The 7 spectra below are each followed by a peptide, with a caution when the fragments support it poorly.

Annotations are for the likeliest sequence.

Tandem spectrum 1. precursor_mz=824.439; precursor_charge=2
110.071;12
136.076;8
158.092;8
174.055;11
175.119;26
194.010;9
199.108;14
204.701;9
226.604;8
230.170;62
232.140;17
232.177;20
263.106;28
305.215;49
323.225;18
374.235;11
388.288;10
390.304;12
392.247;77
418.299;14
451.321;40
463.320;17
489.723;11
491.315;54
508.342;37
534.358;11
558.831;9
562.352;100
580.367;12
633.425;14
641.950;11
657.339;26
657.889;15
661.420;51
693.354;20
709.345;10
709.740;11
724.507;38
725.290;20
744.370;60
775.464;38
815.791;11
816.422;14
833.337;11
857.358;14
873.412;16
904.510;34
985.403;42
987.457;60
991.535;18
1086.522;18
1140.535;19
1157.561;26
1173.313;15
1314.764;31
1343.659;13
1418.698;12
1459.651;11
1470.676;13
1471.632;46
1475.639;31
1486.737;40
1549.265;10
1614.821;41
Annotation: 451.32 (y1 +K[+304.2071]) | 508.34 (y2 +G) | 657.34 (y3 +C[+45.9877]) | 744.37 (y4 +S) | 873.41 (y5 +E) | 987.46 (y6 +N) | 1086.52 (y7 +V) | 1157.56 (y8 +A) | 392.25 (b1 +[+304.2071]-S) | 491.32 (b2 +V) | 562.35 (b3 +A) | 661.42 (b4 +V) | 775.46 (b5 +N) | 904.51 (b6 +E) | 991.54 (b7 +S) | 1140.54 (b8 +C[+45.9877]) | 463.32 (a2) | 534.36 (a3) | 633.43 (a4) | 305.22 (whole tag)
Suggested sequence: [+304.2071]-SVAVNESC[+45.9877]GK[+304.2071] (90%)
Taxon: Mus musculus

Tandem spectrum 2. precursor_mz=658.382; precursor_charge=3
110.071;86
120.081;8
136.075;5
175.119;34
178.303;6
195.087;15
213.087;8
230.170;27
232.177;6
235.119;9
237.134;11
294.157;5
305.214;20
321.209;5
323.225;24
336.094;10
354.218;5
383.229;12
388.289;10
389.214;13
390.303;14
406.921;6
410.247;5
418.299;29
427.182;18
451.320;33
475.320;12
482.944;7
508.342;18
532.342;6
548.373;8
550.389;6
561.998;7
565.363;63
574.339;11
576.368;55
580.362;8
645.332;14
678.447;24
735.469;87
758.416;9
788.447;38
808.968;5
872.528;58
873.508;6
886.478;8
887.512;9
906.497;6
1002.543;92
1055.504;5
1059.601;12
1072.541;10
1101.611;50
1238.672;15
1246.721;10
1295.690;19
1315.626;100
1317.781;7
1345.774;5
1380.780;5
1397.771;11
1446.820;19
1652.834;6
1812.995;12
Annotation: 451.32 (y1 +K[+304.2071]) | 508.34 (y2 +G) | 565.36 (y3 +G) | 678.45 (y4 +L) | 735.47 (y5 +G) | 872.53 (y6 +H) | 1397.77 (y11) | 418.30 (b1 +[+304.2071]-I) | 475.32 (b2 +G) | 576.37 (b3 +T) | 788.45 (b5 +PD) | 887.51 (b6 +V) | 1002.54 (b7 +D) | 1101.61 (b8 +V) | 1238.67 (b9 +H) | 1295.69 (b10 +G) | 390.30 (a1) | 548.37 (a3) | 195.09 (HG internal) | 213.09 (PD internal) | 237.13 (VH internal) | 294.16 (VHG internal) | 427.18 (PDVD internal) | 110.07 (Imm-H) | 305.21 (whole tag)
Suggested sequence: [+304.2071]-IGTPDVDVHGLGGK[+304.2071] (99%)
Modified residues: a TMTpro tag on the N-terminus and a TMTpro tag on K14
Molecular formula: C75[13C]14H147N19[15N]4O26
Calculated mass: 1972.1239 Da
Bond coverage: 12 of 13
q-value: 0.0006
Taxon: Mus musculus

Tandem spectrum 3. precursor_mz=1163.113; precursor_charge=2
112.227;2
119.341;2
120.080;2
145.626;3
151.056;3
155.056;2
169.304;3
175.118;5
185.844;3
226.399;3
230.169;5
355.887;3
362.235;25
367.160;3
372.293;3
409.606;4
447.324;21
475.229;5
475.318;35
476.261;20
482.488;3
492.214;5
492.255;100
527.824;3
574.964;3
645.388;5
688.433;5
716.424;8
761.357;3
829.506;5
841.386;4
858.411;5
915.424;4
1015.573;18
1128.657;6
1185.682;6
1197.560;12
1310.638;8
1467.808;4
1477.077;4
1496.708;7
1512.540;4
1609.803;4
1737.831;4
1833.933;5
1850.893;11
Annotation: 175.12 (y1 +R) | 492.26 (y4 +P[+15.9949]GF) | 761.36 (y7 +PGD) | 858.41 (y8 +P) | 915.42 (y9 +G) | 1197.56 (y12 +GPQ) | 1310.64 (y13 +I) | 1496.71 (y15 +GE) | 1609.80 (y16 +L) | 1737.83 (y18 +GA) | 1850.89 (y19 +P[+15.9949]) | 362.24 (b1 +[+304.2071]-G) | 475.32 (b2 +L) | 645.39 (b4 +P[+15.9949]G) | 716.42 (b5 +A) | 829.51 (b6 +L) | 1015.57 (b8 +GE) | 1128.66 (b9 +I) | 1185.68 (b10 +G) | 1467.81 (b13 +PQG) | 475.23 (y4-NH3) | 841.39 (y8-NH3) | 447.32 (a2) | 688.43 (a5) | 367.16 (PPGD internal) | 120.08 (Imm-F)
Suggested sequence: [+304.2071]-GLP[+15.9949]GALGEIGPQGPPGDP[+15.9949]GFR (75%)

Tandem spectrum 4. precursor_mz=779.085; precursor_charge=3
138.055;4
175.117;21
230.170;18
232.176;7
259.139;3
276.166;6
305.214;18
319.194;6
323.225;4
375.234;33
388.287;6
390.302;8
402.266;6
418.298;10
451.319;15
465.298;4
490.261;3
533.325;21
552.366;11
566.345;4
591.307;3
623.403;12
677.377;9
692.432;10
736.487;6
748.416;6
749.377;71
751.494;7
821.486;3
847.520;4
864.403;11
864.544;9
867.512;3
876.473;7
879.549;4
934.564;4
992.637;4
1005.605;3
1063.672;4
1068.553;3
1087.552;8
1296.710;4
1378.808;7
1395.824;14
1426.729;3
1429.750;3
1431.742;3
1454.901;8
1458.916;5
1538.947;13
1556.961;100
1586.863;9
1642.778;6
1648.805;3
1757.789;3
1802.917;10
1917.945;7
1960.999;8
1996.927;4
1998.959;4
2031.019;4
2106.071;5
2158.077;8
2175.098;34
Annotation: 175.12 (y1 +R) | 276.17 (y2 +T) | 375.23 (y3 +V) | 490.26 (y4 +D) | 591.31 (y5 +T) | 749.38 (y7 +GT) | 864.40 (y8 +D) | 1296.71 (y9 +K[+304.2071]) | 1802.92 (y14) | 1917.95 (y15 +D) | 418.30 (b1 +[+304.2071]-I) | 533.33 (b2 +D) | 677.38 (b4 +SG) | 748.42 (b5 +A) | 876.47 (b6 +Q) | 1586.86 (b9 +YK[+304.2071]D) | 1961.00 (b13) | 259.14 (y2-NH3) | 390.30 (a1) | 305.21 (whole tag)
Suggested sequence: [+304.2071]-IDSGAQYK[+304.2071]DGTTDVTR (99%)
Modified residues: a TMTpro tag on the N-terminus and a TMTpro tag on K8
Molecular formula: C87[13C]14H165N23[15N]4O35
Calculated mass: 2334.2312 Da
Bond coverage: 13 of 15
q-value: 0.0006
Taxon: Mus musculus

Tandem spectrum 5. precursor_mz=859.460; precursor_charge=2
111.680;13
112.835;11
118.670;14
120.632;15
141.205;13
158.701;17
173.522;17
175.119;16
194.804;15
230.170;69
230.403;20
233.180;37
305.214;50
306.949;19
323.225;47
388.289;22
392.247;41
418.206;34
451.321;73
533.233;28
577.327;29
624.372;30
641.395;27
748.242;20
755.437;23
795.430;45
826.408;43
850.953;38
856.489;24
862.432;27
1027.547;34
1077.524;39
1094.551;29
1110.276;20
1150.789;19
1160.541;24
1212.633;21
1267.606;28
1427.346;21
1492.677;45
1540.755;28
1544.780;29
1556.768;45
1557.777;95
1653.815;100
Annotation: 451.32 (y1 +K[+304.2071]) | 641.40 (y2 +W[+3.9949]) | 755.44 (y3 +N) | 856.49 (y4 +T) | 1027.55 (y6 +GN) | 1212.63 (y9 +AGG) | 392.25 (b1 +[+304.2071]-S) | 577.33 (b4 +GGA) | 862.43 (b8) | 1077.52 (b10 +TN) | 1267.61 (b11 +W[+3.9949]) | 624.37 (y2-NH3) | 850.95 (parent-NH3²⁺) | 305.21 (whole tag)
Suggested sequence: [+304.2071]-SGGAGGGNTNW[+3.9949]K[+304.2071] (90%)
Modified residues: a TMTpro tag on the N-terminus, oxidation to kynurenine on W11 and a TMTpro tag on K12
Molecular formula: C60[13C]14H118N18[15N]4O24
Calculated mass: 1716.9040 Da
Bond coverage: 8 of 11
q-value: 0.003
Taxon: Mus musculus

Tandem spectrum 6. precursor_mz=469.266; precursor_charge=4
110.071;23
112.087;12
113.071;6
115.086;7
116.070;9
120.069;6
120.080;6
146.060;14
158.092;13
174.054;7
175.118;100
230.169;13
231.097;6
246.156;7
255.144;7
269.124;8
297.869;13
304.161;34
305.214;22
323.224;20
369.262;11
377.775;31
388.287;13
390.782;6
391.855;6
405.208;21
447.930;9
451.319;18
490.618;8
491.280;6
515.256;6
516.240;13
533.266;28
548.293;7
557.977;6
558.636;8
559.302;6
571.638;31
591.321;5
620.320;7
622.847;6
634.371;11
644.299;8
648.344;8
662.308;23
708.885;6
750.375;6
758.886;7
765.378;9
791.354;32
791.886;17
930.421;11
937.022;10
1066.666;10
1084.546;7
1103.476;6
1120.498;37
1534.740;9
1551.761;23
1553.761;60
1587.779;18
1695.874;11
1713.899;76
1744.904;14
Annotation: 175.12 (y1 +R) | 304.16 (y2 +E) | 405.21 (y3 +T) | 533.27 (y4 +Q) | 662.31 (y5 +E) | 791.35 (y6 +E) | 369.26 (b1²⁺ +[+304.2071]-K[+304.2071]) | 447.93 (b5³⁺) | 490.62 (b6³⁺ +Q) | 158.09 (y1-NH3) | 515.26 (y4-H2O) | 516.24 (y4-NH3) | 644.30 (y5-H2O) | 930.42 (y7-NH3) | 1120.50 (y8-NH3) | 1066.67 (b3-NH3) | 112.09 (Imm-R-NH3) | 305.21 (whole tag)
Suggested sequence: [+304.2071]-K[+304.2071]W[+3.9949]REEQTER (90%)
Modified residues: a TMTpro tag on the N-terminus, a TMTpro tag on K1 and oxidation to kynurenine on W2
Molecular formula: C68[13C]14H134N20[15N]4O25
Calculated mass: 1873.0303 Da
Bond coverage: 7 of 8
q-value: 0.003
Taxon: Mus musculus

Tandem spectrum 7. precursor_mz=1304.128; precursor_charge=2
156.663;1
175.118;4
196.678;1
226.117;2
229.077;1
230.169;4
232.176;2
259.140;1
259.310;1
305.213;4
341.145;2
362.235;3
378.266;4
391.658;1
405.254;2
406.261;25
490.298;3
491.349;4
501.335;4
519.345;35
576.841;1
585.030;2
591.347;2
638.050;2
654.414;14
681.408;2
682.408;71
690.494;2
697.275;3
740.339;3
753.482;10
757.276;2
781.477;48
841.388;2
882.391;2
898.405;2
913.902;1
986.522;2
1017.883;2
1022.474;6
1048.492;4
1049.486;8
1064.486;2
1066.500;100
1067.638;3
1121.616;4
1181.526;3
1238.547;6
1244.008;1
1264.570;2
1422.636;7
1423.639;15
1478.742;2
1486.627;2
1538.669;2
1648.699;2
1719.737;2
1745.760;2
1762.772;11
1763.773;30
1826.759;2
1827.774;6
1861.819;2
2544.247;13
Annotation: 175.12 (y1 +R) | 490.30 (y4 +TLT) | 591.35 (y5 +T) | 740.34 (y6 +C[+45.9877]) | 841.39 (y7 +T) | 898.41 (y8 +G) | 1066.50 (y10 +PA) | 1181.53 (y11 +D) | 1486.63 (y14 +GTM[+15.9949]) | 1826.76 (y17 +PQD) | 406.26 (b1 +[+304.2071]-T) | 519.35 (b2 +L) | 682.41 (b3 +Y) | 781.48 (b4 +V) | 1121.62 (b7 +PQD) | 259.14 (y2-NH3) | 1048.49 (y10-H2O) | 1264.57 (y12-CH4SO) | 1422.64 (y14-CH4SO) | 1762.77 (y17-CH4SO) | 501.34 (b2-H2O) | 378.27 (a1) | 491.35 (a2) | 654.41 (a3) | 753.48 (a4) | 226.12 (PQ internal) | 341.15 (PQD internal) | 305.21 (whole tag)
Suggested sequence: [+304.2071]-TLYVPQDGTM[+15.9949]DPAGTC[+45.9877]TTLTR (90%)
Taxon: Mus musculus

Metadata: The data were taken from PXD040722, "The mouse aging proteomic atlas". The sample originates from Mus musculus. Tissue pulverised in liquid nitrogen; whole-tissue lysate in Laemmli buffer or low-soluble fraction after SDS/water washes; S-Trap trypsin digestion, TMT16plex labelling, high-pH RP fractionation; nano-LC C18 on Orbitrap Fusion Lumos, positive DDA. Proteins were cut into peptides with trypsin. Spectrometer: Orbitrap Fusion Lumos.